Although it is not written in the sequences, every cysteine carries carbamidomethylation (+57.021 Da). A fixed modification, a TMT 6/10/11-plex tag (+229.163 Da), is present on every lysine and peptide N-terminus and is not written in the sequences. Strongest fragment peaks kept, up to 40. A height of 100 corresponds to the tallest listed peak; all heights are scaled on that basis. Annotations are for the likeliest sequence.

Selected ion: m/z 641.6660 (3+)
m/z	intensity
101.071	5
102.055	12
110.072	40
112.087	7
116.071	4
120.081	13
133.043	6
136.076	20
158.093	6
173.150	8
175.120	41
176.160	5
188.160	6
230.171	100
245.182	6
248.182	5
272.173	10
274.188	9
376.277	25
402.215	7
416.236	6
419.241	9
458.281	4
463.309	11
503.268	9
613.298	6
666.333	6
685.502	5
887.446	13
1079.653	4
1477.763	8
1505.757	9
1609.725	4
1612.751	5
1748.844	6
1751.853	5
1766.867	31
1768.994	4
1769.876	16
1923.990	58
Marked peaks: 175.120 (y1), 419.241 (y3), 416.236 (b2), 503.268 (b3), 666.333 (b4), 158.093 (y1-NH3), 402.215 (y3-NH3), 102.055 (Imm-E), 112.087 (Imm-R-NH3), 120.081 (Imm-F), 133.043 (Imm-C(cam)), 136.076 (Imm-Y), 230.171 (whole tag)
Potential peptides:
  GESYTCGYKPFR: highly likely
PTMs: only the fixed ones; Chemical formula: C81[13C]8H133N19[15N]2O24S; Theoretical neutral mass: 1921.9762 Da; Error: -0.0 ppm; Intensity explained: 44%; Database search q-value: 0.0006; Precursor neutral mass: 1921.976 Da

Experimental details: The sample was sourced from Homo sapiens. Protein cleavage by trypsin. These spectra were measured on Q Exactive HF-X. Processing: isotope clusters collapsed and converted to charge 1; other peaks left as measured.